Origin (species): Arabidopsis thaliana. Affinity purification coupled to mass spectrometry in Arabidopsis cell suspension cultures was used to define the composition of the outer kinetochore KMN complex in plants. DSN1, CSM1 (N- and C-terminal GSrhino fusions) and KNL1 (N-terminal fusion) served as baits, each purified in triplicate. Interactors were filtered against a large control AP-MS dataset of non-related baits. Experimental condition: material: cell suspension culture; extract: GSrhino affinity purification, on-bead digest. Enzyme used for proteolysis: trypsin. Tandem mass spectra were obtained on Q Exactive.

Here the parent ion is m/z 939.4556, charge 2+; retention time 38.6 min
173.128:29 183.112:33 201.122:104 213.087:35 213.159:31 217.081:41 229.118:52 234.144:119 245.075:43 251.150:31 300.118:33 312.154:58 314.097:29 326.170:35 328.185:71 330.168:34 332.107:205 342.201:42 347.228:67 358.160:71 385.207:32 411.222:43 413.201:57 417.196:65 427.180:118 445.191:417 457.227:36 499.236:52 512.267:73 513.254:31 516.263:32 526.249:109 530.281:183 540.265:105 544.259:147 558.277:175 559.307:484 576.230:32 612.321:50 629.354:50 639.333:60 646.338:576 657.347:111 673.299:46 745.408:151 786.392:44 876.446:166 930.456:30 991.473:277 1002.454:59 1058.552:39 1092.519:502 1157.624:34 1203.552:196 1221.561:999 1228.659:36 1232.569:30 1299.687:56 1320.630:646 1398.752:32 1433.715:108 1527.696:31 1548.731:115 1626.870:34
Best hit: LSEDLVETDMVSPDISK (prob. 0.99)
Modified residues: none
Formula: C79H132N18O32S
Precursor error: -0.5 ppm
Explained intensity: 87%
Neutral mass: 1876.897 Da
Interpreted peaks: 173.13 [a2], 183.11 [b2-H2O], 201.12 [b2], 213.09 [internal PD], 213.16 [internal LV], 217.08 [internal SE], 229.12 [internal DL], 234.14 [y2], 245.08 [internal ED], 300.12 [internal SPD], 312.15 [b3-H2O], 314.10 [internal SED-H2O], 326.17 [internal PDI], 328.19 [internal DLV], 330.17 [b3], 332.11 [internal SED], 342.20 [internal LVE], 347.23 [y3], 358.16 [internal EDL], 413.20 [internal SPDI], 417.20 [a4], 427.18 [b4-H2O], 445.19 [b4], 457.23 [internal EDLV], 530.28 [a5], 540.27 [b5-H2O], 558.28 [b5], 559.31 [y5], 639.33 [b6-H2O], 646.34 [y6], 657.35 [b6], 745.41 [y7], 786.39 [b7], 876.45 [y8], 930.46 [parent-H2O++], 991.47 [y9], 1002.45 [b9], 1092.52 [y10], 1203.55 [y11-H2O], 1221.56 [y11], 1232.57 [b11], 1320.63 [y12], 1433.72 [y13], 1548.73 [y14]